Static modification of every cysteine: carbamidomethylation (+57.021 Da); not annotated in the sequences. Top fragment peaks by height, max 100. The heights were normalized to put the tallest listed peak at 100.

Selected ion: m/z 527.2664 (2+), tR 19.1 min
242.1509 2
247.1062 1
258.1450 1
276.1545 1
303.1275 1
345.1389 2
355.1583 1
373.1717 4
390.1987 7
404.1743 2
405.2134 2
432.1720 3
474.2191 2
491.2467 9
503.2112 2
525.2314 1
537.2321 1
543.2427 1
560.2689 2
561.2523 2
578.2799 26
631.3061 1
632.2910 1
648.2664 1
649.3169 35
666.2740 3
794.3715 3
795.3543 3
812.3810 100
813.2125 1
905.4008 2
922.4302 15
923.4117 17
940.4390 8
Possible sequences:
* LQYASTNEK - confident, 99%
Elemental formula: C45H72N12O17; Calculated monoisotopic mass: 1052.5138 Da; Bonds covered: 7 of 8; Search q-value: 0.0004; From protein: DUF4377 domain-containing protein (D1632_09285, A0A3M7LDV6); Protein's organism: Chryseobacterium nematophagum; Observed mass: 1052.518 Da
Fragment assignments: y7 812.3810, y6 649.3169, y5 578.2799, y8-NH3 923.4117, y8-H2O 922.4302, y4 491.2467, y8 940.4390, y3 390.1987, y3-NH3 373.1717, y7-H2O 794.3715, y7-NH3 795.3543, int STNE 432.1720, b2 242.1509, y4-NH3 474.2191, int TNE 345.1389, b3 405.2134, y5-H2O 560.2689, y5-NH3 561.2523, y6-H2O 631.3061, y6-NH3 632.2910, y2-H2O 258.1450, y2 276.1545

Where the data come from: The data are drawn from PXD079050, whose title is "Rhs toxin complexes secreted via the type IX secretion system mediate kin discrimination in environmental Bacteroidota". The sample comes from Chryseobacterium nematophagum. Conditions of this sample: material: culture supernatant (secreted proteins); genotype: wild type; time: overnight culture; extract: TCA precipitation. Cleaved with trypsin. The experiment used timsTOF HT as its mass spectrometer.